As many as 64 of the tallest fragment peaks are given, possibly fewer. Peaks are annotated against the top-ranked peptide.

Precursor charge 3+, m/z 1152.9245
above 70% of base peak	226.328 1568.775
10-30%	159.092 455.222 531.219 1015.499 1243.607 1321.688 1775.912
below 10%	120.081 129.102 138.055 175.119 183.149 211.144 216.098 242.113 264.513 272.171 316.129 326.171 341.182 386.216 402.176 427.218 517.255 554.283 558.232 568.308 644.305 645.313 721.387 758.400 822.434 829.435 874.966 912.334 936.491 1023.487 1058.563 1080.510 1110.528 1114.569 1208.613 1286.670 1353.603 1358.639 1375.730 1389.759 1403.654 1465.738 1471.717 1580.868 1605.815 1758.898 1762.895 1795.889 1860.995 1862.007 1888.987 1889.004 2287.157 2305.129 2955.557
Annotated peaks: immonium W (159.092), y1 (175.119), IP-28 internal (183.149), IP internal (211.144), b2 (216.098), PGS internal (242.113), y2 (272.171), WE internal (316.129), PLD internal (326.171), PGSV internal (341.182), y3 (386.216), b3 (402.176), PGSVN internal (455.222), y4 (517.255), b4 (531.219), PLDEV internal (554.283), PGSVNI internal (568.308), b5 (644.305), y5 (645.313), y6 (758.400), b15-18^2 (822.434), y7 (829.435), b17-17^2 (936.491), y9 (1015.499), b8 (1023.487), b9 (1080.510), y10 (1114.569), b10 (1208.613), y11 (1243.607), b11 (1321.688), y12 (1358.639), y13 (1471.717), y14 (1568.775), b16-17 (1758.898), b16 (1775.912), y16 (1795.889), a17 (1860.995), b17 (1888.987)
Putative IDs:
1) NTWEILEHGKIPGSVNIPLDEVGEALQMNPR, probability 0.99
Elemental formula: C152H242N42O48S; Calculated monoisotopic mass: 3455.7507 Da

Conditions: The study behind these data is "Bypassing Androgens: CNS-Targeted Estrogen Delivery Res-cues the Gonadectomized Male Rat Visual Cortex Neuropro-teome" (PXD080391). The specimen is from Rattus norvegicus. Visual cortex homogenized in 8 M urea, reduced, alkylated, trypsin digested, C18 cleanup; nanoLC on PepMap Neo C18 with Orbitrap Exploris 480, positive mode, DDA (90 min gradient) and DIA (60 min, variable 8 m/z windows). Sample conditions: strain: Brown Norway; material: visual cortex; treatment: orchiectomy. Protein cleavage by trypsin. Recorded on Orbitrap Exploris 480.